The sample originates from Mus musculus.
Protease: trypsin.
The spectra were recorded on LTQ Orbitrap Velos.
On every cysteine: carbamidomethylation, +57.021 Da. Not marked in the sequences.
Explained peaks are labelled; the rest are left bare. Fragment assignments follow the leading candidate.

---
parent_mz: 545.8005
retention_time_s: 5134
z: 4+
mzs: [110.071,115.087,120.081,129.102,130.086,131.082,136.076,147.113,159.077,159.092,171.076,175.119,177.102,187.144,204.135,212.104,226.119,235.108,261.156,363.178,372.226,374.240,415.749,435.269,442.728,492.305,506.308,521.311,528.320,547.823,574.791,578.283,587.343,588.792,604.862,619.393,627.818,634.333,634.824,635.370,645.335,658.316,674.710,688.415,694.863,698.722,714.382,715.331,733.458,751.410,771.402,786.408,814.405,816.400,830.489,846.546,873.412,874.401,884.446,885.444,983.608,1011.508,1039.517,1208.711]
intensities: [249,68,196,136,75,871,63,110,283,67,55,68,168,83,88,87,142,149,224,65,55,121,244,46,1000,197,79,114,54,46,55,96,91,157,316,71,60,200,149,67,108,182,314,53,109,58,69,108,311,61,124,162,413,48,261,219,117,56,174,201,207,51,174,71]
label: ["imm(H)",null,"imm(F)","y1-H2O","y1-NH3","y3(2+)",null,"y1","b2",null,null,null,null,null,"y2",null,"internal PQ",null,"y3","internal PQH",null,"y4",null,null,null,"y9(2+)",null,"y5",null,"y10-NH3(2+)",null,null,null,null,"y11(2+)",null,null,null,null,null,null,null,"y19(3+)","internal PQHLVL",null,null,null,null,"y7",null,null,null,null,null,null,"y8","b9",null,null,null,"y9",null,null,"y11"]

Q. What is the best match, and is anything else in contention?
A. SAGSRIEDGVPQHLVLFLGGK (confidence 0.99)

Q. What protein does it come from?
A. Collagen alpha-3(VI) chain (Col6a3, E9PWQ3), residues 1528 to 1548.